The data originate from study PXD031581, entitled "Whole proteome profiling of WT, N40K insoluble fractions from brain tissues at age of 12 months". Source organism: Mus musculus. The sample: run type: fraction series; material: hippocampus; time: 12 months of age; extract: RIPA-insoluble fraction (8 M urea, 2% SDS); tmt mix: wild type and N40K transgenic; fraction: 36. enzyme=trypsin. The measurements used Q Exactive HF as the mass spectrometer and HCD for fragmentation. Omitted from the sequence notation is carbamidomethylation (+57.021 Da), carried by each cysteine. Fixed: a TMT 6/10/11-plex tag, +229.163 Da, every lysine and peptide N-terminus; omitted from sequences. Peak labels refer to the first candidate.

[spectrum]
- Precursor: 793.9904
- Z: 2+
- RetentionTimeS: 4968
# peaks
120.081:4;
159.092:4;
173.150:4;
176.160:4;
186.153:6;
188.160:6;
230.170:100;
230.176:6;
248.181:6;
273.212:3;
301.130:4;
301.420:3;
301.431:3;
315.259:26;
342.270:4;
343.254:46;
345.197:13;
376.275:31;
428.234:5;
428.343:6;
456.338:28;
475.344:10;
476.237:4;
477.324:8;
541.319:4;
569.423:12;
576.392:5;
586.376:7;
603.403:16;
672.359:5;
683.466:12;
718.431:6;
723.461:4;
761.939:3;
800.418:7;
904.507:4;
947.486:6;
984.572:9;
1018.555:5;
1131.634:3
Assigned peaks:
* 376.275 = y1 +K
* 475.344 = y2 +V
* 603.403 = y3 +Q
* 718.431 = y4 +D
* 904.507 = y5 +W
* 1018.555 = y6 +N
* 1131.634 = y7 +L
* 343.254 = b1 +I
* 456.338 = b2 +I
* 569.423 = b3 +L
* 683.466 = b4 +N
* 984.572 = b6 +WD
* 586.376 = y3-NH3
* 315.259 = a1
* 428.343 = a2
* 301.130 = int(NW)
* 159.092 = W immonium
* 230.170 = intact tag
First choice: IILNWDQVK
Conf.: very strong, 99%
Matched intensity: 75%; Cleavages seen: 8 of 8; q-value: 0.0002; Neutral mass: 1585.966 Da